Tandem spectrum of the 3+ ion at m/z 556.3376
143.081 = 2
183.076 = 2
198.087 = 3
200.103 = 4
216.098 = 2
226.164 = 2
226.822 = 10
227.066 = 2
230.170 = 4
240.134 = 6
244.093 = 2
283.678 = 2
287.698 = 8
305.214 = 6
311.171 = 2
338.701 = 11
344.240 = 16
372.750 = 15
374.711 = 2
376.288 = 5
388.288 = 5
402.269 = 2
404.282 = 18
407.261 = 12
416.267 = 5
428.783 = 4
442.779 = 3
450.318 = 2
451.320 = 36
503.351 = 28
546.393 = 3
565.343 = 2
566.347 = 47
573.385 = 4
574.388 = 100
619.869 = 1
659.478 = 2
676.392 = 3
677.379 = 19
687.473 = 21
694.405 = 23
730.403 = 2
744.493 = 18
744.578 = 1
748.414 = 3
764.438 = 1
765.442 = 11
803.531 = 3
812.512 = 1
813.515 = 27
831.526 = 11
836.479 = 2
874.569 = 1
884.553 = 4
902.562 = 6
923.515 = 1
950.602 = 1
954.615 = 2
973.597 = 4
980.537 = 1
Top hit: [TMTpro]-VVALGSAAQDK[TMTpro] (high, 99%)
Molecular formula: C61[13C]14H129N15[15N]4O22
Monoisotopic mass: 1665.9911 Da
Precursor mass error: -0.1 ppm
Peaks accounted for: 451.320 y1, 226.164 y1²⁺, 566.347 y2, 283.678 y2²⁺, 694.405 y3, 765.442 y4, 836.479 y5, 923.515 y6, 980.537 y7, 404.282 b1, 503.351 b2, 574.388 b3, 687.473 b4, 744.493 b5, 831.526 b6, 902.562 b7, 973.597 b8, 676.392 y3-H2O, 677.379 y3-NH3, 338.701 y3-H2O²⁺, 748.414 y4-NH3, 374.711 y4-NH3²⁺, 813.515 b6-H2O, 884.553 b7-H2O, 376.288 a1, 546.393 a3, 659.478 a4, 803.531 a6, 874.569 a7, 143.081 internal AA, 198.087 internal GSA-H2O, 200.103 internal AQ, 216.098 internal GSA, 244.093 internal QD, 305.214 whole tag

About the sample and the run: Enzyme: trypsin. Measurements were performed with Orbitrap Fusion Lumos as the instrument.